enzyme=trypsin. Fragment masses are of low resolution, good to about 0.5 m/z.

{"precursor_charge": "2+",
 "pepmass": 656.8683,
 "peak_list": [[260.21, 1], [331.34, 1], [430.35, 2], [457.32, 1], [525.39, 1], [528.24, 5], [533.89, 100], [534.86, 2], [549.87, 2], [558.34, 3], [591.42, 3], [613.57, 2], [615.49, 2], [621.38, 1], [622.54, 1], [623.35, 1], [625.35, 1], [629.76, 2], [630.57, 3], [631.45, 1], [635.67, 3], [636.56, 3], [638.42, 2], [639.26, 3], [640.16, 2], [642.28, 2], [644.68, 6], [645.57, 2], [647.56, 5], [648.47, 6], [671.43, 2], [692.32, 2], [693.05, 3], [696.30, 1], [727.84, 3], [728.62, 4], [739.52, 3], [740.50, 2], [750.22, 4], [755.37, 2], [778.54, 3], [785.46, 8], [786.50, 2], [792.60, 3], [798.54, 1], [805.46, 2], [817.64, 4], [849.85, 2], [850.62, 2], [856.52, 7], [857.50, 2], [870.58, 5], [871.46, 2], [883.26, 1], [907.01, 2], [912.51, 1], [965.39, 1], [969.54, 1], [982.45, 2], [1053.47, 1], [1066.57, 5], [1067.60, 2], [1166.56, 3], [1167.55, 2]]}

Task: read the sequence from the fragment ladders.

Converting the precursor at m/z 656.8683 (2+) to neutral mass gives 1311.722 Da.

Here is the y series, read from the C-terminus and starting from water plus a proton (19.018):
y2 260.21: +241.19 = a gap that may be K/Q + L/I (this step gives no order)
y4 430.35: +170.14 = a gap that may be A + V, or G + L/I (this step gives no order)
y5 558.34: +127.99 = K/Q
y6 671.43: +113.09 = L/I
y7 785.46: +114.03 = N
y8 856.52: +71.06 = A
y10 1066.57: +210.05 = a gap that may be L/I + P (this step gives no order)
End of the y ladder to MH+: 246.16 = a gap that may be D + M, or F + V, or M(+15.99) + V (this step gives no order)

b ions in order from the N-terminus, measured from a proton (1.007):
b? 528.24: +527.23 = an open gap
b? 642.28: +114.04 = N
b? 755.37: +113.09 = L/I
b? 982.45: +227.08 = a gap that may be A + R, or K/Q + V, or L/I + N (this step gives no order)
b? 1166.56: +184.11 = a gap that may be A + L/I, or P + S (this step gives no order)
Step from the final b ion to the whole peptide (MH+ - H2O): 128.16 = K/Q

The complement of y 430.35 lies 99.06 from b 982.45: V
The complement of y 260.21 lies 71.08 from b 982.45: A
The complement of y 260.21 lies 113.03 from b 1166.56: L/I

Reading, N- to C-terminus: <gap 246.16><gap 210.05>ANL(K/Q)VAL(K/Q) (unresolved stretches are given as masses). Read L as L or I.

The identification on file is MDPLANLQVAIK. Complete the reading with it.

The gap of 246.16 is MD, calculated 246.067.
The gap of 210.05 is PL, calculated 210.137.
Total: 1311.722 Da calculated, 1311.722 Da from the precursor.

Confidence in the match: 99%
What each peak is: y2+ 260.21; y4+ 430.35; b5+ 528.24; y10++ 533.89; y5+ 558.34; y11++ 591.42; b6+ 642.28; y6+ 671.43; b7+ 755.37; y7+ 785.46; y7+ 13C 786.50; y8+ 856.52; y8+ 13C 857.50; b9+ 982.45; y10+ 1066.57; y10+ 13C 1067.60; b11+ 1166.56; b11+ 13C 1167.55